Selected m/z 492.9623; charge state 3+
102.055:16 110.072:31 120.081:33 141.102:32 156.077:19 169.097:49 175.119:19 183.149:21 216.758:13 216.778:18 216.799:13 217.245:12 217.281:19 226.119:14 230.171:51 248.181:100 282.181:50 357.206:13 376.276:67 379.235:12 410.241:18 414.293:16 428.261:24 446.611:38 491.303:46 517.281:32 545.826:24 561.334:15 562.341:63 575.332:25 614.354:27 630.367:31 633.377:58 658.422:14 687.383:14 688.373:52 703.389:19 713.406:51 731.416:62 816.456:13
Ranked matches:
#1 (tmt)-DTALTIAADK(tmt) - very high
Modified residues: a TMT 6/10/11-plex tag on the N-terminus and a TMT 6/10/11-plex tag on K10
Calculated monoisotopic mass: 1475.8601 Da
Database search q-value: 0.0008
Neutral mass: 1475.865 Da
Residues the ladder does not order: D1-A3
Annotated peaks: 376.276 y(1), 562.341 y(3), 731.416 b(5), 633.377 y(4), 230.171 tag ion, 713.406 b(5)-H2O, 491.303 y(2), 517.281 b(3), 630.367 b(4)

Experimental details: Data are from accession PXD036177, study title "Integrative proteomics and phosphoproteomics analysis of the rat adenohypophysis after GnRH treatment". Sample from Rattus norvegicus. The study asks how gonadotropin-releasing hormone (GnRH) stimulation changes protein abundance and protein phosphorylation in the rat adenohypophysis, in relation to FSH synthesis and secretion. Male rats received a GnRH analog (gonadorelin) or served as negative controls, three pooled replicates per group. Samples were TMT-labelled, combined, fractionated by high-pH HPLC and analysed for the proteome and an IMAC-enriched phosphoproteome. Conditions of this sample: material: adenohypophysis; multiplexed conditions: negative control and GnRH (gonadorelin) treated. The protease here was trypsin. Instrument: Q Exactive HF (fragmentation by HCD).